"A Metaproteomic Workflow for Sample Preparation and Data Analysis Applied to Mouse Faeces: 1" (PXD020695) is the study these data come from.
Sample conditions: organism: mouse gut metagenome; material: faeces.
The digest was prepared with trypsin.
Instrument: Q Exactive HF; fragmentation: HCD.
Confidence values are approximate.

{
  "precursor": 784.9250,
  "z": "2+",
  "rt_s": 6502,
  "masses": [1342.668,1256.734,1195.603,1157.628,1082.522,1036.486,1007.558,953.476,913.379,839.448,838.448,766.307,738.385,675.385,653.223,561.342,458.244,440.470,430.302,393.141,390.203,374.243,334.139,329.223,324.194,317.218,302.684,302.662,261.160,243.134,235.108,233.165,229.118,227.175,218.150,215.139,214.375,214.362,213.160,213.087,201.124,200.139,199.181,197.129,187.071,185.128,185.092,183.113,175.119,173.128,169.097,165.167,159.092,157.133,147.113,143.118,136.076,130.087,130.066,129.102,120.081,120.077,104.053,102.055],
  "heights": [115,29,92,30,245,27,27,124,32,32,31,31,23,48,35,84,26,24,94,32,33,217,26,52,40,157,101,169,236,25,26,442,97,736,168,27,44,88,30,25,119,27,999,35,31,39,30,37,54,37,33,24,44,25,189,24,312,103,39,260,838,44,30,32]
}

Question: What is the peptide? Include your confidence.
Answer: IIFLEDYNMIVAK
Conf.: high, 99%
Next best: none found

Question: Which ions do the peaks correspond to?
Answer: 102.055 (E immonium), 104.053 (M immonium), 120.081 (F immonium), 129.102 (y1-H2O), 130.087 (y1-NH3), 136.076 (Y immonium), 147.113 (y1), 199.181 (a2), 200.139 (y2-H2O), 201.124 (y2-NH3), 213.160 (internal IV), 215.139 (internal LE-CO), 218.150 (y2), 227.175 (b2), 233.165 (internal IF-CO), 243.134 (internal LE), 261.160 (internal IF), 317.218 (y3), 374.243 (b3), 390.203 (internal FLE), 393.141 (internal DYN), 430.302 (y4), 458.244 (internal NMIV), 561.342 (y5), 675.385 (y6), 838.448 (y7), 839.448 (y7 isotope), 953.476 (y8), 1082.522 (y9), 1195.603 (y10), 1342.668 (y11)